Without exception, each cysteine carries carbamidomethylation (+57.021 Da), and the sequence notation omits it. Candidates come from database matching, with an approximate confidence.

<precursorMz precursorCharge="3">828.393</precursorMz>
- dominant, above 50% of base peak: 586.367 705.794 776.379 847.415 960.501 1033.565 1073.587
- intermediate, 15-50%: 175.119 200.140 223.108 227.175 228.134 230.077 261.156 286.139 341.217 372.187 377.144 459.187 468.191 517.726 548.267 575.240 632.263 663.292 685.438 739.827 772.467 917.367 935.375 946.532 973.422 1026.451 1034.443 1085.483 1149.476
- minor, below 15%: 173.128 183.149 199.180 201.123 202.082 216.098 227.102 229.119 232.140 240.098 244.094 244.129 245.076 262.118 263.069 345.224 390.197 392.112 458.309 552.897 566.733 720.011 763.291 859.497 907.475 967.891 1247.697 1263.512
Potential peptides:
- M(+15.99)DEKDQTAVDNFLLALDGTENK	confident
Intensity explained: 65% | Bond coverage: 15 of 21 | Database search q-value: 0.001 | From protein: Enolase (O02654) | Residues: 82-103
Peak annotations: 960.501 -> y9, 847.415 -> y8, 705.794 -> b12^2, 1073.587 -> y10, 776.379 -> y7, 548.267 -> y5, 663.292 -> y6, 935.375 -> b8, 261.156 -> y2, 575.240 -> b10^2, 632.263 -> b11^2, 468.191 -> b8^2, 1034.443 -> b9, 459.187 -> b8-H2O^2, 230.077 -> int(DN), 517.726 -> b9^2, 286.139 -> int(AVD), 1149.476 -> b10, 227.175 -> int(LL), 372.187 -> y3-H2O, 377.144 -> int(DNF), 917.367 -> b8-H2O, 263.069 -> b2, 763.291 -> b6, 199.180 -> int(LL-CO), 390.197 -> y3, 201.123 -> int(LD-CO), 392.112 -> b3, 1263.512 -> b11, 245.076 -> int(DE), 229.119 -> int(LD), 216.098 -> int(DQ-CO), 262.118 -> int(NF), 244.094 -> int(DQ), 566.733 -> b10-NH3^2, 202.082 -> int(DN-CO), 244.129 -> y2-NH3

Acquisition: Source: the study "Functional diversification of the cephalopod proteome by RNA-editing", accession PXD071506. The study covers Homo sapiens and Doryteuthis pealeii. The digestion used trypsin. Fragmentation: HCD; instrument: Orbitrap Exploris 480.